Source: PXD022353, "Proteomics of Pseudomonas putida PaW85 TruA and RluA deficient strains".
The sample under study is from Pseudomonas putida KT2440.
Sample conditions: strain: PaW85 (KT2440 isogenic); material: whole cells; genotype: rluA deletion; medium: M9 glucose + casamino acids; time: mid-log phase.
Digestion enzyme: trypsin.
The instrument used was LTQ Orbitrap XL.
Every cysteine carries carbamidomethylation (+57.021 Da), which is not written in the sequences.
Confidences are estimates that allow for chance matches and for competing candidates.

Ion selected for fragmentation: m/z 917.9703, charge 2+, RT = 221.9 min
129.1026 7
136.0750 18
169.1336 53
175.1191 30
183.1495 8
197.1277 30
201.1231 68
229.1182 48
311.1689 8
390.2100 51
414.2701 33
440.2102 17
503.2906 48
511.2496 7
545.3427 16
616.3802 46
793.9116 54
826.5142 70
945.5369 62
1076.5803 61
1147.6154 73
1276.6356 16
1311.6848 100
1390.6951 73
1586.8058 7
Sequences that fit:
1) FTPVNEAMSDVVSLGLR - almost certain, 99%
Modified residues: none
Chemical formula: C80H131N21O26S
Explained intensity: 41%
Backbone bonds with an ion: 8 of 16
Source protein: Soluble lytic transglycosylase (PP_2130, Q88L07)
Protein positions: 245-261
Residues whose order the peaks leave open: F1-T2, P3-V4, S9-V12, S13-L16
Peak annotations: 1390.6951: y13; 1147.6154: y11; 945.5369: y9; 1076.5803: y10; 793.9116: y15++; 175.1191: y1; 545.3427: y5; 1276.6356: y12; 311.1689: int PVN; 1586.8058: y15; 511.2496: int PVNEA